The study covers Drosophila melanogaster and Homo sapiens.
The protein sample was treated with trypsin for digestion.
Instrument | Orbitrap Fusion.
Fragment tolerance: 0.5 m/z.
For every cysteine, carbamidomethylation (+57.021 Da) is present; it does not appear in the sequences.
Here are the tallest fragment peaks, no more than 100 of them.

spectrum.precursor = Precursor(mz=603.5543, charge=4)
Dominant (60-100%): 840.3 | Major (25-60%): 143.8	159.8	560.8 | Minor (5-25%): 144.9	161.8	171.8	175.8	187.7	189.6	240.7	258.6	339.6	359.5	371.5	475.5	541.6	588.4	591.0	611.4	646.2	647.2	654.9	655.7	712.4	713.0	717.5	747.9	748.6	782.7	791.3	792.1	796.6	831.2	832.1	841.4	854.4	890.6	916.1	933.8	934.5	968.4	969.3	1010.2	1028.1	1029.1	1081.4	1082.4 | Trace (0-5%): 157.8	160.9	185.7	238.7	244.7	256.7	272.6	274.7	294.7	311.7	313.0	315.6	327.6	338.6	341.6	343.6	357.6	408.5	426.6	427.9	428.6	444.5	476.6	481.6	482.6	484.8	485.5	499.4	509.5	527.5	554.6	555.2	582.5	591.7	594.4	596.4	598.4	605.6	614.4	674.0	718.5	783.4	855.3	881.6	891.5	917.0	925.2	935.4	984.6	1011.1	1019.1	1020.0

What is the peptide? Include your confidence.
GISVSTSTPSADQVLNHLEHYR
ID confidence: 98%

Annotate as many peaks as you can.
717.5 is y5, 968.4 is y7 +NH, 1081.4 is y8 +L, 791.3 is y13^2+, 840.3 is y14^2+ +P, 560.8 is y14^3+, 890.6 is y15^2+ +T, 934.5 is y16^2+ +S, 1028.1 is y18^2+ +ST, 831.2 is y14-H2O^2+, 614.4 is b7-H2O, 475.5 is y11^3+ or y3, 718.5 is y5 M+1, 1082.4 is y8 M+1

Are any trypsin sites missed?
There are none.

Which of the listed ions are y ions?
y5, y7, y8, y13, y14, y15, y16 and y18.

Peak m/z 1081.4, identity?
The ion y8 gives the peak at m/z 1081.4; it corresponds to the last 8 residues (LNHLEHYR), charge 1+.